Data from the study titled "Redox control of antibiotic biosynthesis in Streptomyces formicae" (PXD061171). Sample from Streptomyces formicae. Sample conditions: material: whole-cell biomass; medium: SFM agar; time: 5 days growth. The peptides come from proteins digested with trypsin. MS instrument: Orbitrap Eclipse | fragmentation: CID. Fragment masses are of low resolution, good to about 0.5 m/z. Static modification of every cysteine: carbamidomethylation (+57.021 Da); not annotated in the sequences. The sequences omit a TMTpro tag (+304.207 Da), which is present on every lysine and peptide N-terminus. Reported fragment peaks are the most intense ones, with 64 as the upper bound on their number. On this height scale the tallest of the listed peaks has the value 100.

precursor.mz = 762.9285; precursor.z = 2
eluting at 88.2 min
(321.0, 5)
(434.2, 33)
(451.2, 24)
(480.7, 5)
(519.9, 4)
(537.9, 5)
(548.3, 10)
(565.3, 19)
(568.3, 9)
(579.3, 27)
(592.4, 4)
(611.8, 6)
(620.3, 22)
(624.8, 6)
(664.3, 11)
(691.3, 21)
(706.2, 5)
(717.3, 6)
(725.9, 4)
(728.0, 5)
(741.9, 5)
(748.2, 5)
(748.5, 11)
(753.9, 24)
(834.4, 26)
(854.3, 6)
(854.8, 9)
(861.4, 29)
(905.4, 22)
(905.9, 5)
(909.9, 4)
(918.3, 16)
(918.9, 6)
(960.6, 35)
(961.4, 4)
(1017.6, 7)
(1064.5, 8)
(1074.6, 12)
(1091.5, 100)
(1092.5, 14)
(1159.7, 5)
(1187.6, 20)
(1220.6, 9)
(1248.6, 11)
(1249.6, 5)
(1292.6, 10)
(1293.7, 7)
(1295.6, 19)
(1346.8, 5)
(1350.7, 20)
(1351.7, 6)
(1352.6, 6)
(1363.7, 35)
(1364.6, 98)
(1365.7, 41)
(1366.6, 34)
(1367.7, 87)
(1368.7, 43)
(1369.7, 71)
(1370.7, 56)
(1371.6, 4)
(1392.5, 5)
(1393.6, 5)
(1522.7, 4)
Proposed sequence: EWAGLVGGLYR 99%
PTMs: only the fixed ones
Calculated monoisotopic mass: 1523.8421 Da
Mass error: +0.2 ppm
Intensity explained: 41%
Source protein: Alpha-N-acetylglucosaminidase (KY5_6565c, A0A291QJF1)
Residues: 663-673
Neutral mass: 1523.842 Da
Fragment assignments:
- 321.0: y(2)-NH3
- 434.2: b(1)
- 451.2: y(3)
- 548.3: y(5)-NH3
- 565.3: y(5)
- 592.4: a(2)
- 620.3: b(2)
- 664.3: y(6)
- 691.3: b(3)
- 748.5: b(4)
- 753.9: precursor-H2O++
- 834.4: y(8)
- 861.4: b(5)
- 905.4: y(9)
- 960.6: b(6)
- 961.4: b(6) 13C
- 1017.6: b(7)
- 1074.6: b(8)
- 1091.5: y(10)
- 1092.5: y(10) 13C
- 1159.7: a(9)
- 1187.6: b(9)
- 1350.7: b(10)
- 1351.7: b(10) 13C